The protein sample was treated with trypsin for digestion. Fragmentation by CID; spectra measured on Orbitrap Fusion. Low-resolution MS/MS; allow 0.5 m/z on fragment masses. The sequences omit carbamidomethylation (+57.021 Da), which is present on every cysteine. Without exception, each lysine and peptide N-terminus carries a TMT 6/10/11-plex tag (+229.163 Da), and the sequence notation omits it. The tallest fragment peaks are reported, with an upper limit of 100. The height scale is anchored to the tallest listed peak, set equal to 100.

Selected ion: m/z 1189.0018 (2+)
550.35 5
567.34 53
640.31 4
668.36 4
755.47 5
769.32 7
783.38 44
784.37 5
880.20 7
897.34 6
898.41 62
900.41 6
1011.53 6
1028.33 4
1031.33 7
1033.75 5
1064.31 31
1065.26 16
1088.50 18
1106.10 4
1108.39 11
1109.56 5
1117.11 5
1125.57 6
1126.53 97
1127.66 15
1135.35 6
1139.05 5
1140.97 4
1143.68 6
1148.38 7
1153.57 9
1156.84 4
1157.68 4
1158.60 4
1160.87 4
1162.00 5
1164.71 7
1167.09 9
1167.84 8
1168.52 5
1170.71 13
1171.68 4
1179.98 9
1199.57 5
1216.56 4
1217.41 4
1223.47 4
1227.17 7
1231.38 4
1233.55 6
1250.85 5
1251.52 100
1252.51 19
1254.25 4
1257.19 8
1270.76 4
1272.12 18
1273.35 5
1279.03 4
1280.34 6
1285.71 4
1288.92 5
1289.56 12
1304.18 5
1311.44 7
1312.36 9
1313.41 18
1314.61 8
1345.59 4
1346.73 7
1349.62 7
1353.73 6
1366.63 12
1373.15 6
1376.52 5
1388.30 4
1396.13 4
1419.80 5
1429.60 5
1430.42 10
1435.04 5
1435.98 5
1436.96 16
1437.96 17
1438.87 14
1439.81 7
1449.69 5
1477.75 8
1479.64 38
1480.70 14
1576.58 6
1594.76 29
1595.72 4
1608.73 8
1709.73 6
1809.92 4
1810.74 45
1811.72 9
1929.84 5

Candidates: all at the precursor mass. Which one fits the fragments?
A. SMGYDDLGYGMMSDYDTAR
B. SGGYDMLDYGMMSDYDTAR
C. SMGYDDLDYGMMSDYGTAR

(C)

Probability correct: 99%
Peak identities: 567.34 y5, 769.32 y7 +SD, 900.41 y8 +M, 1088.50 y10 +GM, 1251.52 y11 +Y, 1366.63 y12 +D, 1479.64 y13 +L, 1594.76 y14 +D, 1709.73 y15 +D, 1929.84 y17 +GY, 668.36 b4, 783.38 b5 +D, 898.41 b6 +D, 1011.53 b7 +L, 1126.53 b8 +D, 1289.56 b9 +Y, 1346.73 b10 +G, 1477.75 b11 +M, 1608.73 b12 +M, 1810.74 b14 +SD, 550.35 y5-NH3, 1233.55 y11-H2O, 1349.62 y12-NH3, 1576.58 y14-H2O, 1108.39 b8-H2O, 640.31 a4, 755.47 a5, 1449.69 a11, 1179.98 parent-H2O++, 784.37 b5 13C, 1109.56 b8-H2O 13C, 1127.66 b8 13C, 1252.51 y11 13C, 1480.70 y13 13C, 1595.72 y14 13C, 1811.72 b14 13C